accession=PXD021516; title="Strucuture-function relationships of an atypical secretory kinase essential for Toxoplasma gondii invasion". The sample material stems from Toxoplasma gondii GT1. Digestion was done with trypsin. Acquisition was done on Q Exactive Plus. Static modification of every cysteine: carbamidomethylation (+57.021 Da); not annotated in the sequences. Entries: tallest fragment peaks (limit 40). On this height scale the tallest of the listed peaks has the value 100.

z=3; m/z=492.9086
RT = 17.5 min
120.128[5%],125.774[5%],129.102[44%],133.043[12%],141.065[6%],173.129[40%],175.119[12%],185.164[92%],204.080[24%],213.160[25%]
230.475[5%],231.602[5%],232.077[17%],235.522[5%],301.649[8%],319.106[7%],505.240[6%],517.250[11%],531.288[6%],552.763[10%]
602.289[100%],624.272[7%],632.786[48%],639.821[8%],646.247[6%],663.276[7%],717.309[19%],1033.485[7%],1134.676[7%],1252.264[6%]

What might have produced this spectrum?
VICASTKDPNTDR
Certainty: 0.99

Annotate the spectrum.
C(cam) immonium (133.043) | y_1 (175.119) | a_2 (185.164) | int. CA-CO (204.080) | b_2 (213.160) | int. CA (232.077) | y_5++ (301.649) | int. CAS (319.106) | y_4 (505.240) | y_9++ (517.250) | y_10++ (552.763) | y_5 (602.289) | y_11-NH3++ (624.272) | y_11++ (632.786) | y_6 (717.309) | y_9 (1033.485)

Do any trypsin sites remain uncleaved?
After K7; 1 in total.

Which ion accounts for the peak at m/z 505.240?
The peak at m/z 505.240 belongs to y_4, i.e. the last 4 residues (NTDR), charge 1+.

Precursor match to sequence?
Since the calculated m/z is 492.9086, the error works out to +0.1 ppm.

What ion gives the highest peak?
The ion y_5 gives the peak at m/z 602.289; it corresponds to the last 5 residues (PNTDR), charge 1+.